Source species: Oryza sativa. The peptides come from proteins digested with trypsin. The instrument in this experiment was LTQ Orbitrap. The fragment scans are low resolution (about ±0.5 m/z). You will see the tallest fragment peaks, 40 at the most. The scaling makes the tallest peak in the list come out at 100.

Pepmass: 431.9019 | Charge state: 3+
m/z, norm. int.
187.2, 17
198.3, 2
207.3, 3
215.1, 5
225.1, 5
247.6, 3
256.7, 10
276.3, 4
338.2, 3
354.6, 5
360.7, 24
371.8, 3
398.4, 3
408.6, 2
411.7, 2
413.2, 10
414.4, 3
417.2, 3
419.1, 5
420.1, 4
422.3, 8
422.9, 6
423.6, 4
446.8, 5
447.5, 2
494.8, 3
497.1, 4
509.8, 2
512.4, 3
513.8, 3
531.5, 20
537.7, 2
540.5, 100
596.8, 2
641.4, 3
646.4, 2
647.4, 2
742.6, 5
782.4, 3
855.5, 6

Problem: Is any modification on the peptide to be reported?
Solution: Negative.

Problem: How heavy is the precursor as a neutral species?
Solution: By the relation M = (m/z − 1.00728) × 3, M is 1292.684 Da.

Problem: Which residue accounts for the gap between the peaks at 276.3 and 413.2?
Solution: Subtraction gives 136.9, which matches the residue mass of histidine (H) (137.1).

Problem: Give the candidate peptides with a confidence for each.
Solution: TISHLTEVHTR 99%

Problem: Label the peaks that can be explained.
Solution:
540.5 y9 2+
360.7 y9 3+
531.5 y9-H2O 2+
187.2 a2
256.7 y4 2+
413.2 y3
855.5 y7
215.1 b2
742.6 y6
497.1 y8 2+
276.3 y2
207.3 y3 2+
782.4 b7
414.4 y3 isotope
641.4 y5
512.4 y4
371.8 y6 2+